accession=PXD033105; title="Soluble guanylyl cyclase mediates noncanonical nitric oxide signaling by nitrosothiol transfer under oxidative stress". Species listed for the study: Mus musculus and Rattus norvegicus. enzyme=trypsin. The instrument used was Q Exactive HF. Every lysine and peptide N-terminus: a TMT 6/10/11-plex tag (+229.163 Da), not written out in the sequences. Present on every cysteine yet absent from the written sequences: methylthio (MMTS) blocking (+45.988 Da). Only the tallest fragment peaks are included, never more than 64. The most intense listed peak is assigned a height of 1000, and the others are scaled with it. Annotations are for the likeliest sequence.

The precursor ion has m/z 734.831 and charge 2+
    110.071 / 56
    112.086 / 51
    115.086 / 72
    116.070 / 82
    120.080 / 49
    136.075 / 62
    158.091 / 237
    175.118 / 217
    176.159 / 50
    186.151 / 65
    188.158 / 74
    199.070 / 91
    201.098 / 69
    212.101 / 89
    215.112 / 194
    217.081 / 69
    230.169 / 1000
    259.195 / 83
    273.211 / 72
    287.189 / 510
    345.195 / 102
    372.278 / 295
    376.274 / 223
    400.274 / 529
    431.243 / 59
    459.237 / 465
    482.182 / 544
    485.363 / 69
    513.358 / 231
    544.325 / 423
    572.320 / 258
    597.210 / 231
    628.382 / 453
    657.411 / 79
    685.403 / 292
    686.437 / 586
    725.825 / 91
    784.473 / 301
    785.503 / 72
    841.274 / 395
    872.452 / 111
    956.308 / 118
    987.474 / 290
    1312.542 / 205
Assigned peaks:
ion	m/z
imm. R-NH3	112.086
y1-NH3	158.091
y1	175.118
int. DT-H2O	199.070
y2-NH3	215.112
int. DT	217.081
tag ion	230.169
a1	259.195
b1	287.189
a2	372.278
b2	400.274
y4	482.182
a3	485.363
b3	513.358
y5	597.210
b4	628.382
precursor-H2O 2+	725.825
y7	841.274
b6	872.452
y8	956.308
b7	987.474
Likeliest peptide: GLLDEDDTCGR, probability 99%
PTMs: only the fixed ones
Monoisotopic mass: 1467.6537 Da
Cleavages seen: 7 of 10
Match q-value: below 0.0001
Source protein: Junction plakoglobin (Jup, Q6P0K8)
Residues the ladder does not order: E5-D6, T8-G10